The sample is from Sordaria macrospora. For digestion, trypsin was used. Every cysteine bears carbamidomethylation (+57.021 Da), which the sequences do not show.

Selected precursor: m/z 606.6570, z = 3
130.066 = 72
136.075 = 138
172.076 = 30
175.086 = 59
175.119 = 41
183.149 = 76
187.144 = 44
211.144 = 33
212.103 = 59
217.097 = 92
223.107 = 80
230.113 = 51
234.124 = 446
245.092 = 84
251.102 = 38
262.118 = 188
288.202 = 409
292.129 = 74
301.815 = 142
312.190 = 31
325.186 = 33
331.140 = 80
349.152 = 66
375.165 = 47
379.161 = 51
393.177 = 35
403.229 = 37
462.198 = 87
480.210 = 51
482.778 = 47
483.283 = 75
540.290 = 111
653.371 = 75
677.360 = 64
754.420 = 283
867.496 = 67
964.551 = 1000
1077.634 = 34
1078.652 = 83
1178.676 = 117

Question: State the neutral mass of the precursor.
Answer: Using (m/z − 1.00728) × 3, the mass is 1816.949 Da.

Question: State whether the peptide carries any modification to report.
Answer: None.

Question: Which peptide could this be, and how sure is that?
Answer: NFSYQTLPITIHDIR
Match probability: 0.99
Close rivals: -

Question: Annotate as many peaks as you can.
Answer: 175.119 [y1], 288.202 [y2], 403.229 [y3], 540.290 [y4], 653.371 [y5], 754.420 [y6], 867.496 [y7], 964.551 [y8], 482.778 [y8^2], 1077.634 [y9], 1178.676 [y10], 262.118 [b2], 349.152 [b3], 245.092 [b2-NH3], 331.140 [b3-H2O], 234.124 [a2], 183.149 [internal-LP-CO], 211.144 [internal-LP], 212.103 [internal-QT-H2O], 223.107 [internal-SY-CO], 230.113 [internal-QT], 251.102 [internal-SY], 292.129 [internal-YQ], 312.190 [internal-TLP], 375.165 [internal-YQT-H2O], 379.161 [internal-SYQ], 393.177 [internal-YQT], 480.210 [internal-SYQT], 677.360 [internal-PITIHD], 136.075 [imm Y]

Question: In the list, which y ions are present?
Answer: y1, y2, y3, y4, y5, y6, y7, y8, y9 and y10.